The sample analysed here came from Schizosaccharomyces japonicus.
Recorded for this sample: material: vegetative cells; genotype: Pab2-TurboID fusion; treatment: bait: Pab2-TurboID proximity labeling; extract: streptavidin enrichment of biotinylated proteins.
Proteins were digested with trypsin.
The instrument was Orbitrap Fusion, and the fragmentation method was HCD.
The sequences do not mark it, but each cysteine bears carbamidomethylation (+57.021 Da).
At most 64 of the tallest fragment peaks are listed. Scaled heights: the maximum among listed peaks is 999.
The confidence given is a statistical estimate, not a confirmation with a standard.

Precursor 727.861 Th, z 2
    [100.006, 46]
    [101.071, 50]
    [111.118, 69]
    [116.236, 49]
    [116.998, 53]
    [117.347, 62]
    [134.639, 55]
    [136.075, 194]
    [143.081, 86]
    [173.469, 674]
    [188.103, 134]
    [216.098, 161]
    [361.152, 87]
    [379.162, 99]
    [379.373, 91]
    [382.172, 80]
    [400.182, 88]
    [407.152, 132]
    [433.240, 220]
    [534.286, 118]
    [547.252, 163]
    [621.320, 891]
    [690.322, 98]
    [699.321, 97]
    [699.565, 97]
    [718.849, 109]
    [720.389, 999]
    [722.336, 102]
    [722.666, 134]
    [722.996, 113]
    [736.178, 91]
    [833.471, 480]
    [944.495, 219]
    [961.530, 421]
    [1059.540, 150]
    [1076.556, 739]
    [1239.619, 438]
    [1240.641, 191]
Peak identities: y7 at 720.389; y6 at 621.320; y10 at 1076.556; y8 at 833.471; y11 at 1239.619; y9 at 961.530; y4 at 433.240; y9-NH3 at 944.495; imm Y at 136.075; b2 at 216.098; y10-NH3 at 1059.540; a2 at 188.103; y5 at 534.286; precursor-H2O²⁺ at 718.849; b3 at 379.162; b3-H2O at 361.152; imm Q at 101.071
Candidate sequences: {"NTYDQLVSTSQAK": 0.99}
Elemental formula: C61H99N17O24
Theoretical neutral mass: 1453.7049 Da
Explained intensity: 68%
Backbone bonds with an ion: 8 of 12
Source protein: Nuclear pore complex associated protein (nup211, B6K7D7)
Location: 1413-1425
Protein's organism: Schizosaccharomyces japonicus
Measured neutral mass: 1453.707 Da
Residues whose order the peaks leave open: N1-T2, S10-K13